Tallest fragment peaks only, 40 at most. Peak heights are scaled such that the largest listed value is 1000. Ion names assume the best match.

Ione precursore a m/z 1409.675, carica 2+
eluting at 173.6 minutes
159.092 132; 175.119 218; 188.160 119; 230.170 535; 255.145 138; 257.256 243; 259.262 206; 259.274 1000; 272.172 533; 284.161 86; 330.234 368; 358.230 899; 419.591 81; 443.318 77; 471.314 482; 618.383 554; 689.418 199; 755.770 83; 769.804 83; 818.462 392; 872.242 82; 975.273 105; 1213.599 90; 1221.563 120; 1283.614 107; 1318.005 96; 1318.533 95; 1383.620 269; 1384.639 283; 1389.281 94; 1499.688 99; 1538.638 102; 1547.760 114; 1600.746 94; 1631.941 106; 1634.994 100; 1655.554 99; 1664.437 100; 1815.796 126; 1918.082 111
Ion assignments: 175.119 y1+ +R; 272.172 y2+ +P; 358.230 b1+ +[+229.1629]-Q; 471.314 b2+ +L; 618.383 b3+ +F; 689.418 b4+ +A; 818.462 b5+ +E; 255.145 y2-NH3+; 330.234 a1+; 443.318 a2+; 284.161 internal PSV; 159.092 immonium W; 230.170 whole tag
Proposed peptides: {"[+229.1629]-QLFAEWSTQDYPSVFQC[+57.0215]TEPR": "fairly high"}
Modifications: a TMT 6/10/11-plex tag on the N-terminus and carbamidomethylation on C17
Monoisotopic mass: 2817.3271 Da
Matched intensity: 52%
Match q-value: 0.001
Species: Mytilus galloprovincialis
Precursor neutral mass: 2817.335 Da
Residues the ladder does not order: W6-E19

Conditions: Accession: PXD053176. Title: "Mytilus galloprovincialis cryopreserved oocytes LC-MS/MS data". Sample from Mytilus galloprovincialis. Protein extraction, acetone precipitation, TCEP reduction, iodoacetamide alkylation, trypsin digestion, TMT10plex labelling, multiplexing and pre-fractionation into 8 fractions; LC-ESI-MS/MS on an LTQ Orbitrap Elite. The sample: material: oocytes; multiplexed conditions: seawater control, DMSO 1.5 M, ethylene glycol 1.5 M, each cryoprotectant with flash freezing or monitored slow freezing; fraction: 6. Proteins were proteolysed with trypsin. Data were collected on LTQ Orbitrap Elite.